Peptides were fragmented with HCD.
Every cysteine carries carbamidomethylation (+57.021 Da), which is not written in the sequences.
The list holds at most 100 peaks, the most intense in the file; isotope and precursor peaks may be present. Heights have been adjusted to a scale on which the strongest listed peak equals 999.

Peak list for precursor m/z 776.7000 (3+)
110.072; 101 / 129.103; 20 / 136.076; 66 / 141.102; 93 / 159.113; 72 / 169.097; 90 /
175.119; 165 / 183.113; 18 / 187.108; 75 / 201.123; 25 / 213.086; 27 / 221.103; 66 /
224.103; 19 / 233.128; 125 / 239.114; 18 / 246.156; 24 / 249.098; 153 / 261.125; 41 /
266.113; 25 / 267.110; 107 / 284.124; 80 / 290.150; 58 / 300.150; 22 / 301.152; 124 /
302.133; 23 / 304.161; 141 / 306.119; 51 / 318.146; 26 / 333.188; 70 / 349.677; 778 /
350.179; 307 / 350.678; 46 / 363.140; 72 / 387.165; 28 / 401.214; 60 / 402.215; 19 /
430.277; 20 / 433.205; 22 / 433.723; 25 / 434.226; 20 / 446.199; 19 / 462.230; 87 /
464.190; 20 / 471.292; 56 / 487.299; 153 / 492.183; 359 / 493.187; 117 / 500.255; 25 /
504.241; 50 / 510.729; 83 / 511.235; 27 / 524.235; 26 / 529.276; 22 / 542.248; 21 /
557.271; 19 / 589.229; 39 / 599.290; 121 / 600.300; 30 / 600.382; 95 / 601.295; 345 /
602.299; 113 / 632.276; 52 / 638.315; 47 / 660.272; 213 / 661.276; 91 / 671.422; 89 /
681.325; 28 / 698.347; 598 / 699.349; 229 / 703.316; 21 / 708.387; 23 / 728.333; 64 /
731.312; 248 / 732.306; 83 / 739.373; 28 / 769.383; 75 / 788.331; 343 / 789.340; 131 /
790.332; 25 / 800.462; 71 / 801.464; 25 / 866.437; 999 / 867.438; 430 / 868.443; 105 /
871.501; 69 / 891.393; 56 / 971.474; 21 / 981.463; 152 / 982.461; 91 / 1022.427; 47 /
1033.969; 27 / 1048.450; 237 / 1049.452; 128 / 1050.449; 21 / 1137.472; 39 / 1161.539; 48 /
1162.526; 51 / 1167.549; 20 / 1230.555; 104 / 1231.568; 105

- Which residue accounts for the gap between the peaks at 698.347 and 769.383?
  For a gap of 71.036, the match is alanine (A), with residue mass 71.037.

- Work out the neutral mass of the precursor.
  In daltons, 2327.078, from (m/z − 1.00728) × 3.

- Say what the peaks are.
  y1 175.119
y2 304.161
y3 433.205
y4 504.241
y5 601.295
y5++ 301.152
y6 698.347
y6++ 349.677
y7 769.383
y8 866.437
y8++ 433.723
y9 981.463
b2 249.098
b3 306.119
b4 363.140
b5 492.183
b6 589.229
b7 660.272
b8 731.312
b9 788.331
b11 1048.450
b12 1161.539
y6-NH3 681.325
b13-H2O 1230.555
a2 221.103
a5 464.190
a7 632.276
a8 703.316
internal PA-CO 141.102
internal SV-CO 159.113
internal PA 169.097
internal LS-H2O 183.113
internal SV 187.108
internal LS 201.123
internal DP 213.086
internal PY-CO 233.128
internal PY 261.125
internal GEP-H2O 266.113
internal GEP 284.124
internal SVD 302.133
internal GPY 318.146
internal PPAEE 524.235
internal PAAGPY 557.271
imm(H) 110.072
imm(Y) 136.076
y6++ M+1 350.179
y6++ M+2 350.678
y8++ M+1 434.226
b5 M+1 493.187
y5 M+1 602.299
b7 M+1 661.276
y6 M+1 699.349
b9 M+1 789.340
y8 M+1 867.438
y8 M+2 868.443
y9 M+1 982.461
b11 M+1 1049.452
b11 M+2 1050.449
b13-H2O M+1 1231.568

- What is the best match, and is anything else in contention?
  (-17.03)-QHGGEPAAGPYLSVDPAPPAEER
P(correct): 99%

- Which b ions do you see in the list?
  b2, b3, b4, b5, b6, b7, b8, b9, b11 and b12.

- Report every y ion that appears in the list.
  y1, y2, y3, y4, y5, y6, y7, y8 and y9.

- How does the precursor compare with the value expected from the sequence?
  Error in ppm: -1.6 (calculated m/z 776.7012).

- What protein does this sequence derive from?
  Deoxyhypusine hydroxylase (DOHH, Q9BU89), residues 134 to 156.